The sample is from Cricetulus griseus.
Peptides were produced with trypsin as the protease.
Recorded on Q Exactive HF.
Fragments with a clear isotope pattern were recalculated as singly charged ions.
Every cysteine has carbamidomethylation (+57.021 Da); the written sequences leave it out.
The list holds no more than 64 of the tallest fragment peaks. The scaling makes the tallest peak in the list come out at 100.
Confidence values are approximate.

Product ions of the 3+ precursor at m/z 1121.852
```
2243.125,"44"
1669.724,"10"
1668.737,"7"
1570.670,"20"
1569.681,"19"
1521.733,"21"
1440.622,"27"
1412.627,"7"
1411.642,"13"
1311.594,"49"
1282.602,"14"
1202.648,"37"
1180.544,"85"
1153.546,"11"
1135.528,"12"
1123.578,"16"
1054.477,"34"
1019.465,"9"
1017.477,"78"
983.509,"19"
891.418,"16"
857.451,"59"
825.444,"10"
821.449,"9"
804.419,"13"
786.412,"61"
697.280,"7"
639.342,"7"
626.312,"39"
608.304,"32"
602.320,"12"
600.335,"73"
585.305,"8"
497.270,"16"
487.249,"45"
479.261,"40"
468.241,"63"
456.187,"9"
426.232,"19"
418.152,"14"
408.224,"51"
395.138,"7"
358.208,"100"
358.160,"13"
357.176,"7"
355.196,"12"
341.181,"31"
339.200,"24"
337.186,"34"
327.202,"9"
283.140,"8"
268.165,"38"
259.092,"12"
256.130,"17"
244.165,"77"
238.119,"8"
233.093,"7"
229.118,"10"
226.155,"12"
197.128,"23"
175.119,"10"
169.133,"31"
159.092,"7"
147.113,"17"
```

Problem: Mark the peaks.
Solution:
y1+: 147.11
y2+: 244.17
y3+: 358.21
y4+: 487.25
y5+: 600.34
y6+: 786.41
y7+: 857.45
y8+: 1017.48
y9+: 1180.54
y10+: 1311.59
y11+: 1440.62
y13+: 1668.74
b3+: 256.13
b4+: 355.20
b5+: 426.23
b6+: 497.27
b7+: 626.31
y2-H2O+: 226.16
y3-NH3+: 341.18
b3-H2O+: 238.12
b4-H2O+: 337.19
b5-H2O+: 408.22
b6-H2O+: 479.26
b7-H2O+: 608.30
a4+: 327.20
int PV-CO: 169.13
int PV: 197.13
int VE: 229.12
int EE: 259.09
int APV: 268.17
int APVA: 339.20
int LEN: 357.18
int VEE: 358.16
int YCA: 395.14
int CAW: 418.15
int PVAAE: 468.24
immonium W: 159.09

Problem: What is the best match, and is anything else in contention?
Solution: SAPVAAEP[+15.9949]FLSGTSSNYVEEMYCAWLENPK (90%)

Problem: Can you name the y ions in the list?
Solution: y1, y2, y3, y4, y5, y6, y7, y8, y9, y10, y11 and y13.

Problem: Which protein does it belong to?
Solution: 2-oxoglutarate dehydrogenase complex component E1 (H671_1g1694, A0A061IPE2), residues 41 to 70 (shared; other genes: 1).